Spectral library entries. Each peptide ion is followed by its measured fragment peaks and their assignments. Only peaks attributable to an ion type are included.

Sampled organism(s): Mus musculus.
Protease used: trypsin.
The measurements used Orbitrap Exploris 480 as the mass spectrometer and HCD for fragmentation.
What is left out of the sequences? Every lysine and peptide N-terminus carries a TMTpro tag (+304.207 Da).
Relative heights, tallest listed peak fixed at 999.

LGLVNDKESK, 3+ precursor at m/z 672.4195
305.216 999 intact tag
390.306 424 a1
418.302 953 b1
451.323 696 y1
475.323 459 b2
538.357 747 y2
550.357 380 y4++
560.413 345 a3
588.409 783 b3
649.390 101 y3-H2O
664.894 169 y6++
667.400 376 y3
674.930 207 b7++
687.478 454 b4
714.426 103 y7++
739.453 187 b8++
782.972 148 b9++
799.481 350 y9++
801.523 208 b5
916.548 924 b6
1099.710 141 y4
1214.734 93 y5
1328.780 214 y6
1427.840 161 y7
Conf.: 99%

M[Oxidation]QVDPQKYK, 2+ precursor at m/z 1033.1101
305.216 162 intact tag
451.324 210 y1
452.253 115 b1
516.315 108 b2-CH4SO
580.313 95 b2
614.388 199 y2
636.408 304 y5++
679.383 62 b3
730.412 662 b4-CH4SO
794.411 284 b4
1001.110 664 p-CH4SO++
1046.694 156 y3
1271.808 999 y5
1386.835 131 y6
1485.911 46 y7
Conf.: 99%

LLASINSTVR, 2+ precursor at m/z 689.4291
157.110 41 y1-H2O
158.094 218 y1-NH3
175.120 999 y1
257.163 173 y2-NH3
274.190 133 y2
305.217 488 intact tag
315.169 41 SIN internal
358.212 65 y3-NH3
375.238 83 y3
390.307 290 a1
418.302 635 b1
445.245 98 y4-NH3
462.271 105 y4
531.387 332 b2
559.288 169 y5-NH3
576.315 96 y5
602.426 296 b3
671.449 216 b4-H2O
680.422 71 p-H2O++
680.923 89 p-H2O++ iso1
759.407 41 y7-NH3
774.547 49 a5
776.432 212 y7
784.533 81 b5-H2O
802.544 206 b5
830.442 71 y8-NH3
847.469 338 y8
916.585 110 b6
942.546 44 y9-H2O
943.528 59 y9-NH3
960.556 595 y9
985.610 56 b7-H2O
1003.619 57 b7
1086.659 65 b8-H2O
1104.670 57 b8
Conf.: 99%